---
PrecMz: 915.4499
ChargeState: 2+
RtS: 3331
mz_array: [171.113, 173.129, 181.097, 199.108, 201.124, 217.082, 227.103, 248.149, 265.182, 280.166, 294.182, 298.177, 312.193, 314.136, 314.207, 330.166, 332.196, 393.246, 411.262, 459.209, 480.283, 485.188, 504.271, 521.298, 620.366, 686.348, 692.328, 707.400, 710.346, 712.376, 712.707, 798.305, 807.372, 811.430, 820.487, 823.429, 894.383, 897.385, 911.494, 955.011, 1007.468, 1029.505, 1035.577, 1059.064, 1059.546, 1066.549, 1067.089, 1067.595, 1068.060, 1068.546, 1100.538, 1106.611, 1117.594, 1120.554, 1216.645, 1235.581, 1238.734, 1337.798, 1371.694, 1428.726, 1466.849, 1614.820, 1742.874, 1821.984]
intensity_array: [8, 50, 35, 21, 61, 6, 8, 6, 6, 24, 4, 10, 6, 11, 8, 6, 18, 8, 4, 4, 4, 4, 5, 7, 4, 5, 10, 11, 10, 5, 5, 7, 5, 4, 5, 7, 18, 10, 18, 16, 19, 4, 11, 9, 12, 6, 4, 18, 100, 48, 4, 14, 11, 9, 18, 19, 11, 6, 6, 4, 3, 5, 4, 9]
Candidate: TDLEK[Label:13C(6)15N(2)]DIISDTSGDFR[Label:13C(6)15N(4)] 99%
Modifications: a heavy SILAC label on K5 and a heavy SILAC label on R16; Molecular formula: C64[13C]12H122N14[15N]6O31; Mass error: +2.3 ppm; Explained intensity: 17%; Cleavages seen: 9 of 15; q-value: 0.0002; Observed mass: 1828.885 Da; Order taken from the database: T1-D2, S9-D10, T11-D14, F15-R16
Explained peaks:
mz,ion
217.082,b_2
330.166,b_3
332.196,y_2
459.209,b_4
686.348,y_12^2
692.328,y_6
710.346,b_6
823.429,b_7
894.383,y_8
1007.468,y_9
1120.554,y_10
1235.581,y_11
1371.694,y_12

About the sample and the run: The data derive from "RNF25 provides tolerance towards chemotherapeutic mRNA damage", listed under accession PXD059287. organism=Homo sapiens. Sample details: strain: HAP1; material: cells; dose: 5 µM; time: 4 hours; extract: diGly (ubiquitin remnant) peptide enrichment. The protein sample was treated with trypsin for digestion. Precursors were fragmented using HCD; instrument: Q Exactive Plus.